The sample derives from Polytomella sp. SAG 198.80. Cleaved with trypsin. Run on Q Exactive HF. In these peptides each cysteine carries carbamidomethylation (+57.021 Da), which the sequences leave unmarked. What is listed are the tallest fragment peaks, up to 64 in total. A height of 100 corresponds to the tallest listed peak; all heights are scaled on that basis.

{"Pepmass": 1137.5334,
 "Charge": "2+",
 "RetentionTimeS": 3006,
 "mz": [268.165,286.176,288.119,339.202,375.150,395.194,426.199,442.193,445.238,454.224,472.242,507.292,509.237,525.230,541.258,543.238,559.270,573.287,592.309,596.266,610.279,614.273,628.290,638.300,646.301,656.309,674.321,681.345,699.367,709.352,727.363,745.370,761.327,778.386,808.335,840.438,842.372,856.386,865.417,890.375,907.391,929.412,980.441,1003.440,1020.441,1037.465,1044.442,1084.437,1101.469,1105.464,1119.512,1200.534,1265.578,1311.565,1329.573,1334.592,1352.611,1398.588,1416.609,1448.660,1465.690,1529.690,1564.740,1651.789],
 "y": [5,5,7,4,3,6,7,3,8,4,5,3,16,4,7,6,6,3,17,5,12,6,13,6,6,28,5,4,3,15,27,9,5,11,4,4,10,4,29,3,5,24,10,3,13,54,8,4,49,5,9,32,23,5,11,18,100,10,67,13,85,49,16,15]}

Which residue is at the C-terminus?
Lysine, i.e. K.

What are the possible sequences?
ALTADSSVISEVGDSWFNTM(ox)K, 0.99

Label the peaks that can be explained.
| m/z | ion |
|---|---|
| 395.194 | y3 |
| 509.237 | y4 |
| 656.309 | y5 |
| 929.412 | y7 |
| 1044.442 | y8 |
| 1101.469 | y9 |
| 1200.534 | y10 |
| 1329.573 | y11 |
| 1416.609 | y12 |
| 1529.690 | y13 |
| 286.176 | b3 |
| 472.242 | b5 |
| 559.270 | b6 |
| 646.301 | b7 |
| 745.370 | b8 |
| 445.238 | y4-CH4SO |
| 592.309 | y5-CH4SO |
| 638.300 | y5-H2O |
| 778.386 | y6-CH4SO |
| 865.417 | y7-CH4SO |
| 980.441 | y8-CH4SO |
| 1037.465 | y9-CH4SO |
| 1084.437 | y9-NH3 |
| 1265.578 | y11-CH4SO |
| 1311.565 | y11-H2O |
| 1352.611 | y12-CH4SO |
| 1398.588 | y12-H2O |
| 1465.690 | y13-CH4SO |
| 1651.789 | y15-CH4SO |
| 268.165 | b3-H2O |
| 339.202 | b4-H2O |
| 454.224 | b5-H2O |
| 541.258 | b6-H2O |
| 628.290 | b7-H2O |
| 727.363 | b8-H2O |
| 840.438 | b9-H2O |
| 288.119 | TAD internal |
| 375.150 | TADS internal |

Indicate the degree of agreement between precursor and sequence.
With a calculated m/z of 1137.5334, the error comes to 0.0 ppm.

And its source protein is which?
pyruvate decarboxylase (PPAR00522_LOCUS19080, A0A7S0VED7, Polytomella parva), residues 381 to 401.